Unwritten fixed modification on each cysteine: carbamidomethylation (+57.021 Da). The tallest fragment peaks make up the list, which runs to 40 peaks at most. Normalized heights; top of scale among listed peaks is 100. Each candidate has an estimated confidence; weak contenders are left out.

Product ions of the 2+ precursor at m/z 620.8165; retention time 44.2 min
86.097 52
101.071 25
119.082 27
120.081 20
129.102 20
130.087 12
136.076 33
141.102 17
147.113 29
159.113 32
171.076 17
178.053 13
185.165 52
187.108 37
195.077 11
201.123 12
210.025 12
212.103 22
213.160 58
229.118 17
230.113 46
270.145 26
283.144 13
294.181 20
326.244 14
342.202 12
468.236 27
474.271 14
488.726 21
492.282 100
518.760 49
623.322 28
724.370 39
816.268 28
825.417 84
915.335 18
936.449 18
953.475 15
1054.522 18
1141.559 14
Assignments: y1 (147.113); y2 (294.181); y4 (492.282); y5 (623.322); y6 (724.370); y7 (825.417); y8 (953.475); y9 (1054.522); y10 (1141.559); b2 (187.108); y1-H2O (129.102); y1-NH3 (130.087); y4-H2O (474.271); y8-NH3 (936.449); y8-H2O++ (468.236); y9-H2O++ (518.760); b3-H2O (270.145); a2 (159.113); int(TQ-H2O) (212.103); int(TQ) (230.113); Imm-Q (101.071); Imm-F (120.081)
Suggested sequence: VSTQTTMPTFK (almost certain, 99%)
PTMs: none; Formula: C54H89N13O18S; Calculated mass: 1239.6169 Da; Mass error: +1.2 ppm; Backbone bonds with an ion: 9 of 10; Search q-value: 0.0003; Protein match: PX domain-containing protein (PLOB_00030822, A0ABN8MX03); Protein's organism: Porites lobata; Order not shown by the fragments: P8-T9

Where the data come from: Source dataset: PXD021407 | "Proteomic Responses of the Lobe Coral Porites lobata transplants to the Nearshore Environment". Origin (species): Porites lobata. Sample details: material: coral fragment; extract: host S9 post-mitochondrial protein fraction, tryptic digest. Cleaved with trypsin. Spectra were recorded on Q Exactive using HCD fragmentation.